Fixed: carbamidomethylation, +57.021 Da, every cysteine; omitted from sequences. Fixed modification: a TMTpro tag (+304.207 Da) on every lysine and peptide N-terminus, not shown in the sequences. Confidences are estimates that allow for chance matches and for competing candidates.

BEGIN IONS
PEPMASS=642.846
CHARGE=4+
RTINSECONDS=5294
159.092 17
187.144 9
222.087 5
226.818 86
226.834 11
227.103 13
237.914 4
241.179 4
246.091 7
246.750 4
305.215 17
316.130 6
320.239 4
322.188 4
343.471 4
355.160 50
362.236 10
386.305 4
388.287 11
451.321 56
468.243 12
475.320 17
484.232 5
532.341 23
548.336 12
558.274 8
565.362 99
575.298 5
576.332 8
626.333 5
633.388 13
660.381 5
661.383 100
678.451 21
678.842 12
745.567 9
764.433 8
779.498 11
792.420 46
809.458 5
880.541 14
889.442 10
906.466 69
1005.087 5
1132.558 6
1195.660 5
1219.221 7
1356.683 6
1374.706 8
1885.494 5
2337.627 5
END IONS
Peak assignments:
159.092 immonium W
227.103 int PE
246.091 int MN
305.215 cleaved tag
316.130 int WE
355.160 int PEQ
362.236 b1
451.321 y1
468.243 int PEQL
475.320 b2
532.341 b3
548.336 y2-NH3
565.362 y2
633.388 a4
661.383 b4
678.451 y3
764.433 a5
779.498 y4
792.420 b5
880.541 y5
889.442 b6-NH3
906.466 b6
1132.558 b8
1195.660 y7
1356.683 b10-NH3
Rank 1: GLGEMNPEQLWETTLNK
ID confidence: confident
Could also be: n/a
Monoisotopic mass: 2567.3551 Da | Backbone bonds with an ion: 13 of 16 | Protein match: DNA gyrase subunit B (gyrB, Q6MRR8) | Protein's organism: Bdellovibrio bacteriovorus | Precursor neutral mass: 2567.355 Da

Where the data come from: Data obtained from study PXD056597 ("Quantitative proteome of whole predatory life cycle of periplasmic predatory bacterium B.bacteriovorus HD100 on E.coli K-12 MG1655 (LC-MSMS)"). The sample originates from Bdellovibrio bacteriovorus HD100. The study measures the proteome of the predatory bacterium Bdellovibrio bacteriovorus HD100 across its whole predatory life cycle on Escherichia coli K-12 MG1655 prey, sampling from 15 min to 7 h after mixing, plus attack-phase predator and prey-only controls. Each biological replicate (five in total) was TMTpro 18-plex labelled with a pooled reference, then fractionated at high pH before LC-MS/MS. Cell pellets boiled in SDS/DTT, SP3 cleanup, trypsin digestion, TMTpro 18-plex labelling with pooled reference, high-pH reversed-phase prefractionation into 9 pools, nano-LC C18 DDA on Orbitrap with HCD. Peptides were generated by digestion with trypsin. The peptides were measured on Orbitrap Fusion Lumos.